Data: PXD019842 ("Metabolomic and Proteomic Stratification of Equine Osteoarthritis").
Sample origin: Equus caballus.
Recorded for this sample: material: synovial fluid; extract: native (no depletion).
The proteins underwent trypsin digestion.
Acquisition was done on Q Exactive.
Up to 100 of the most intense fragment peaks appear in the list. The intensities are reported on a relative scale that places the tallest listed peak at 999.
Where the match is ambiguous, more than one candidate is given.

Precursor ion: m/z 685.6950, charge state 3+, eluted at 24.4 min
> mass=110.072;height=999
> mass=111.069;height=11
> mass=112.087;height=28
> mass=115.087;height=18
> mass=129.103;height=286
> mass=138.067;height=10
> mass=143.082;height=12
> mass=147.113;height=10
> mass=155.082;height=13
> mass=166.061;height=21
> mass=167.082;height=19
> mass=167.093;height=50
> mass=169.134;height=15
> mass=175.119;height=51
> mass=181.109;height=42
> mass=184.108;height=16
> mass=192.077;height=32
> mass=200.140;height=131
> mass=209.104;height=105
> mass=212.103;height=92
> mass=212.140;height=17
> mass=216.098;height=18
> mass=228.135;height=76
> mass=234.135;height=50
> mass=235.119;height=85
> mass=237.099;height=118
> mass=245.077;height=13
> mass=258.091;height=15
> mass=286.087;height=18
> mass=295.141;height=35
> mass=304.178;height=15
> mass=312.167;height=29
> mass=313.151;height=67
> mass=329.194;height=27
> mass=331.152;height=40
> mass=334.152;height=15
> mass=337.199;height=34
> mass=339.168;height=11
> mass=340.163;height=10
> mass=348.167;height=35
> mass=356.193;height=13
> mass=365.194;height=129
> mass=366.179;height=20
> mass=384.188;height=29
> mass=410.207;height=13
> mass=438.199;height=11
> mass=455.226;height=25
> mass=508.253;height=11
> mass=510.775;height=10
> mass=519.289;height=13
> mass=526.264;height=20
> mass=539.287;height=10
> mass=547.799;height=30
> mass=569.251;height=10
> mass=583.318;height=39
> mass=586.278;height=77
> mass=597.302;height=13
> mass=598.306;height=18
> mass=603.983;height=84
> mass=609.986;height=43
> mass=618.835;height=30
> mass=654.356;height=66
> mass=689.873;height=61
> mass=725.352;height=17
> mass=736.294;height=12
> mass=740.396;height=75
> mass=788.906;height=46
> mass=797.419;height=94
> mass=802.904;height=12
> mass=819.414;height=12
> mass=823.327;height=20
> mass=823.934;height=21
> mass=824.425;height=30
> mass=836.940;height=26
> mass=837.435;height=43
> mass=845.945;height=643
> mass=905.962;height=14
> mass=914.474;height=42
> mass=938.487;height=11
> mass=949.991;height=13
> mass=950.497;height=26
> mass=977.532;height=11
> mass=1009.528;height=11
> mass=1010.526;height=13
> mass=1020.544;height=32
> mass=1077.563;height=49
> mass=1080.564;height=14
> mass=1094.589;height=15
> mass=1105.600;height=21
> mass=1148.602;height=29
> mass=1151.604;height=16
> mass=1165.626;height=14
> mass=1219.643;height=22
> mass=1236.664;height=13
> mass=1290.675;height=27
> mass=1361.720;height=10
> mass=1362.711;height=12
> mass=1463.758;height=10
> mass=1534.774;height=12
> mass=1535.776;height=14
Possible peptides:
- [Carbamidomethyl]-VAHPNTAAAAGPVVRPC[Carbamidomethyl]PGR: 85%
- other: 15%
Modified residues: carbamidomethylation on the N-terminus and carbamidomethylation on C17; Monoisotopic mass: 2054.0592 Da; Share of listed intensity explained: 82%; Source protein: Alpha-2-HS-glycoprotein (AHSG, A0A5F5Q0V8); Protein positions: 338-357; Taxon: Equus caballus; Stretches of unproven order: P12-R15, P16-C17, P18-G19
Fragment annotation: 175.119 y1 | 329.194 y3 | 586.278 y5 | 519.289 y9 2+ | 1094.589 y10 | 547.799 y10 2+ | 1165.626 y11 | 583.318 y11 2+ | 1236.664 y12 | 618.835 y12 2+ | 654.356 y13 2+ | 689.873 y14 2+ | 740.396 y15 2+ | 797.419 y16 2+ | 845.945 y17 2+ | 914.474 y18 2+ | 609.986 y18 3+ | 949.991 y19 2+ | 228.135 b2 | 365.194 b3 | 819.414 b8 | 410.207 b8 2+ | 312.167 y3-NH3 | 569.251 y5-NH3 | 725.352 y6-NH3 | 824.425 y7-NH3 | 1020.544 y9-NH3 | 510.775 y9-NH3 2+ | 1077.563 y10-NH3 | 539.287 y10-NH3 2+ | 1148.602 y11-NH3 | 1219.643 y12-NH3 | 1290.675 y13-NH3 | 1361.720 y14-NH3 | 788.906 y16-NH3 2+ | 836.940 y17-H2O 2+ | 837.435 y17-NH3 2+ | 905.962 y18-NH3 2+ | 366.179 b7-NH3 2+ | 129.103 a1 | 200.140 a2 | 337.199 a3 | 115.087 AA-CO internal | 143.082 AA internal | 155.082 GP internal | 181.109 AH-CO internal | 184.108 PN-CO internal | 209.104 AH internal | 212.103 PN internal | 216.098 NT internal | 235.119 HP internal | 258.091 PC[Carbamidomethyl] internal | 295.141 PNT-H2O internal | 313.151 PNT internal | 384.188 PNTA internal | 455.226 PNTAA internal | 526.264 PNTAAA internal | 110.072 imm(H) | 112.087 imm(R-NH3) | 950.497 y19 2+ M+1